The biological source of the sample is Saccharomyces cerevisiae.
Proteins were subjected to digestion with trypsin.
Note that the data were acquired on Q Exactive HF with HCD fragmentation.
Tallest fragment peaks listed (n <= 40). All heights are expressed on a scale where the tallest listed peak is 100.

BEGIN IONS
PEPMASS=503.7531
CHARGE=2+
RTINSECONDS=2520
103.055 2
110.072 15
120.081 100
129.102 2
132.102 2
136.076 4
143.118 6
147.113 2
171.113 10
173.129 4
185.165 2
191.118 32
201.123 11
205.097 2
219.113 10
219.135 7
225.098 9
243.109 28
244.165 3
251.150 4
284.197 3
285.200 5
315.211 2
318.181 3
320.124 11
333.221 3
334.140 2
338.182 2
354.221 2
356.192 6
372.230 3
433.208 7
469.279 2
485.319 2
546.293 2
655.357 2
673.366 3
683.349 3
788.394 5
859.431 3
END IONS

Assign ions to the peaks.
y2 +HS: 243.109
y3 +I: 356.192
y4 +L: 469.279
y6 +GF: 673.366
y7 +D: 788.394
y8 +A: 859.431
b2 +FA: 219.113
b3 +D: 334.140
y2-18: 225.098
y3-18: 338.182
y6-18: 655.357
a2: 191.118
internal-GF: 205.097
internal-IH: 251.150
internal-GFL: 318.181
internal-DGF: 320.124
internal-DGFL: 433.208
H immonium: 110.072
F immonium: 120.081

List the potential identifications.
FADGFLIHS
ID confidence: firm, 99%
Other candidates: n/a